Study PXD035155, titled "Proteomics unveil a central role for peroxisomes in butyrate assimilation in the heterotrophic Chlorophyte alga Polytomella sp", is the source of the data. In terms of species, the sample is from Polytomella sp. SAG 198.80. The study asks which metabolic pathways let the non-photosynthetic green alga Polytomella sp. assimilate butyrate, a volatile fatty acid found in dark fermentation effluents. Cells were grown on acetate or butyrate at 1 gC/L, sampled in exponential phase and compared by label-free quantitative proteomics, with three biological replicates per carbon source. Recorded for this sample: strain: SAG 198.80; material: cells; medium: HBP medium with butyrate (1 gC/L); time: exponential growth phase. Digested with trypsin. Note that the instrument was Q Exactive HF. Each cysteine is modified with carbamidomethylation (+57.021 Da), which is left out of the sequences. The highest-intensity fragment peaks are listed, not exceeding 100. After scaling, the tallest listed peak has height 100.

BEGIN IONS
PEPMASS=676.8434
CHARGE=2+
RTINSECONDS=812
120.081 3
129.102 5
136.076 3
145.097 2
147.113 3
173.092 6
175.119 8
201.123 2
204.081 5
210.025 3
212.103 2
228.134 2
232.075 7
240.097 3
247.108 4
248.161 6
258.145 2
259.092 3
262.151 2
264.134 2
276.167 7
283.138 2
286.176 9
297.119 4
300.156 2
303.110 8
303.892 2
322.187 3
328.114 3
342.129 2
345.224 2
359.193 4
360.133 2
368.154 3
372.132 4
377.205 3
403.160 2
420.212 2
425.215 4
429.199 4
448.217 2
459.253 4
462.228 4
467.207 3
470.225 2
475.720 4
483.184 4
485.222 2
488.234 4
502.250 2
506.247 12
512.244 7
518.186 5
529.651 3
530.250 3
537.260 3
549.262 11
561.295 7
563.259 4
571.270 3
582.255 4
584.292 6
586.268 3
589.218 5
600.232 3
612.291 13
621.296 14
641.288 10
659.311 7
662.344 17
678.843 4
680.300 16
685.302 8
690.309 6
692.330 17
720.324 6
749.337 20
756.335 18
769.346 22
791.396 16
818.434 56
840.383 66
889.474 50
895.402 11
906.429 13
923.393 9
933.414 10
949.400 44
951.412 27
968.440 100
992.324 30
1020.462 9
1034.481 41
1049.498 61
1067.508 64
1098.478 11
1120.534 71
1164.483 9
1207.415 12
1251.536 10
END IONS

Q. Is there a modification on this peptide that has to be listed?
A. Negative.

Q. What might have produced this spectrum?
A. TALVQAQESYSR [99%]

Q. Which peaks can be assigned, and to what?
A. [(175.119, "y1"), (262.151, "y2"), (425.215, "y3"), (512.244, "y4"), (641.288, "y5"), (769.346, "y6"), (840.383, "y7"), (968.440, "y8"), (1067.508, "y9"), (173.092, "b2"), (286.176, "b3"), (951.412, "y8-NH3"), (475.720, "y8-H2O^2"), (1049.498, "y9-H2O"), (145.097, "a2"), (136.076, "imm. Y")]

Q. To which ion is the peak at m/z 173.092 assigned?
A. The peak at m/z 173.092 is b2: the first 2 residues (TA), charge 1+.

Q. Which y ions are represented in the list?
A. y1, y2, y3, y4, y5, y6, y7, y8 and y9.

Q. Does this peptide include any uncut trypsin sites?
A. Count: 0.